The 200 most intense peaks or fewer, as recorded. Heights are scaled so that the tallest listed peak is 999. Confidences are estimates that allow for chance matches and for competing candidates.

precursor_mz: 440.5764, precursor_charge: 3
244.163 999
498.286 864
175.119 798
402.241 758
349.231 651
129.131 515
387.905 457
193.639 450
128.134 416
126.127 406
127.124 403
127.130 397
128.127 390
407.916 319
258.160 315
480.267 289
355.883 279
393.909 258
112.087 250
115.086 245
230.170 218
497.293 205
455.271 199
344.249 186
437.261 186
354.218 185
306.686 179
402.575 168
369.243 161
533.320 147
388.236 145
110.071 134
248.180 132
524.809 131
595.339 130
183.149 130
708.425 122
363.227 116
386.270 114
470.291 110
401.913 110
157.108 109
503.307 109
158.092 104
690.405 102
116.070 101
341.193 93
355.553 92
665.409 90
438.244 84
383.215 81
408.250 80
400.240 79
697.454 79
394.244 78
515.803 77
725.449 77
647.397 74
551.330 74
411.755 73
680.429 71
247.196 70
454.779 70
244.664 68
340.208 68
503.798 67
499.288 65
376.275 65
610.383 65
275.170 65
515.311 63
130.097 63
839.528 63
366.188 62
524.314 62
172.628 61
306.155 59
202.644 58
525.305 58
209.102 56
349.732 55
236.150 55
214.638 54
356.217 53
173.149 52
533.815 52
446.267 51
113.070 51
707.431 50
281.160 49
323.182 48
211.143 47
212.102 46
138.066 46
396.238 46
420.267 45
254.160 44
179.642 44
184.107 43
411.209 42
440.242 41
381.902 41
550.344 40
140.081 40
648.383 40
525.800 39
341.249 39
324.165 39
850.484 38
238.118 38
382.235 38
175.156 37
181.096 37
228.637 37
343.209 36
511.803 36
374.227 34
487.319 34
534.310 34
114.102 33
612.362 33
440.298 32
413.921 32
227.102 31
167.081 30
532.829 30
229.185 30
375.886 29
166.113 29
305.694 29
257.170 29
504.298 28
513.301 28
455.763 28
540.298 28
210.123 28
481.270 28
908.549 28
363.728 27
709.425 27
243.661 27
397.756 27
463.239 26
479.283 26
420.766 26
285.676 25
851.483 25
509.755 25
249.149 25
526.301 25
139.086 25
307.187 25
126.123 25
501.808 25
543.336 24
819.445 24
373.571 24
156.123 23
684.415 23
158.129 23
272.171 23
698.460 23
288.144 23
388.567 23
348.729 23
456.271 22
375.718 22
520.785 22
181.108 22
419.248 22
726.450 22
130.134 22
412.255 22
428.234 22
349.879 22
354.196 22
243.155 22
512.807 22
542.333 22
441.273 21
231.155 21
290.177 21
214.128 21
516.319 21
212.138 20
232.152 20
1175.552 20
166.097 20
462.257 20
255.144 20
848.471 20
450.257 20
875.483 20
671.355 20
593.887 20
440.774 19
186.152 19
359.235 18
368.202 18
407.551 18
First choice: (+229.16)-REPLPS(+79.97)RR (prob. 99%)
Monoisotopic mass: 1318.7074 Da
Precursor error: -0.0 ppm
Matched intensity: 41%
Peak annotations: 498.286 = b2-NH3, 175.119 = y1, 129.131 = reporter, 193.639 = b1²⁺, 128.134 = reporter, 126.127 = reporter, 127.124 = reporter, 127.130 = reporter, 128.127 = reporter, 407.916 = prec-H3PO4³⁺, 258.160 = b2²⁺, 112.087 = immonium R-NH3, 230.170 = cleaved tag, 497.293 = y4-H3PO4, 306.686 = b3²⁺, 595.339 = b3-NH3, 708.425 = b4-NH3, 363.227 = b4²⁺, 386.270 = b1, 157.108 = y1-H2O, 158.092 = y1-NH3, 408.250 = prec-H3PO4³⁺ 13C, 400.240 = y3-H3PO4, 697.454 = a4, 725.449 = b4, 411.755 = b5²⁺, 499.288 = b2-NH3 13C, 515.311 = b2, 524.314 = b7-H3PO4²⁺, 446.267 = b6-H3PO4²⁺, 707.431 = b4-H2O, 487.319 = a2, 612.362 = b3, 166.113 = y2²⁺, 305.694 = y5-H3PO4²⁺, 363.728 = b4²⁺ 13C, 709.425 = b4-NH3 13C, 249.149 = y4-H3PO4²⁺, 307.187 = b3²⁺ 13C, 126.123 = reporter, 698.460 = a4 13C, 726.450 = b4 13C, 130.134 = reporter, 412.255 = b5²⁺ 13C, 516.319 = b2 13C

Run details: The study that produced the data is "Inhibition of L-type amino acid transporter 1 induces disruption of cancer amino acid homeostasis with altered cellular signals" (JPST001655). The sample derives from Homo sapiens. Conditions of this sample: material: biliary tract cancer cells; strain: KKU-100; time: 15 min; extract: Fe(III)-IMAC phosphopeptide enrichment. Protease for the digest: trypsin. Measurements were performed with Q Exactive as the instrument.